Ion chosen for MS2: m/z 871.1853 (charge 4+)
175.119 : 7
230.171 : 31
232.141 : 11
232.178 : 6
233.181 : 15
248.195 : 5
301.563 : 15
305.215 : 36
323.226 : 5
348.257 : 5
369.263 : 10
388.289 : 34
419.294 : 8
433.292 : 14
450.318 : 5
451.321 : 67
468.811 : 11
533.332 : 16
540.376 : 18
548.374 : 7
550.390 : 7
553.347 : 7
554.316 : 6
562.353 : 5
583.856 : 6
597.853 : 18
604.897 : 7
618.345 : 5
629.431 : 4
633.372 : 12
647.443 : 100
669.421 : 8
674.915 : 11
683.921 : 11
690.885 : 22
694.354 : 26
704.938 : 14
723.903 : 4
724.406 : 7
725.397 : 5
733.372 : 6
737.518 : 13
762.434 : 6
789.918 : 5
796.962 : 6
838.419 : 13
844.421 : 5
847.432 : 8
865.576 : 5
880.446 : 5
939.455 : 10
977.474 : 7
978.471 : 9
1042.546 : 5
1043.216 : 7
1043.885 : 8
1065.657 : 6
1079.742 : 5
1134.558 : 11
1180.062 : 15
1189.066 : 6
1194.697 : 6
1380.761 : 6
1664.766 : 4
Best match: [TMTpro]-K[TMTpro]GAAEEADS[Phospho]EDS[Phospho]DAEEK[TMTpro]PVK[TMTpro]
Confidence: 99%
PTMs: a TMTpro tag on the N-terminus, a TMTpro tag on K1, phosphorylation on S9, phosphorylation on S12, a TMTpro tag on K17 and a TMTpro tag on K20 | Chemical formula: C117[13C]28H239N27[15N]8O57P2 | Mass error: +1.8 ppm | Matched intensity: 56% | Backbone bonds with an ion: 14 of 19 | Source protein: Tuftelin-interacting protein 11 (Tfip11, Q9ERA6)
Assigned peaks: 305.215 = intact tag | 369.263 = b1^2+ | 433.292 = b3^2+ | 451.321 = y1 | 468.811 = b4^2+ | 533.332 = b5^2+ | 540.376 = y4^2+ | 550.390 = y2 | 562.353 = int. EK[TMTpro] | 597.853 = b6^2+ | 604.897 = y5^2+ | 629.431 = y3-H2O | 633.372 = b7^2+ | 647.443 = y3 | 669.421 = y6^2+ | 690.885 = b8^2+ | 704.938 = y7^2+ | 725.397 = b9-H3PO4^2+ | 737.518 = b1 | 762.434 = int. AEEK[TMTpro] | 789.918 = b10-H3PO4^2+ | 796.962 = y9-H3PO4^2+ | 847.432 = b11-H3PO4^2+ | 865.576 = b3 | 1065.657 = b5 | 1079.742 = y4 | 1194.697 = b6 | 1380.761 = b8

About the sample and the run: This one is from Mus musculus. Proteolytic enzyme: trypsin. Setup: Q Exactive HF, HCD.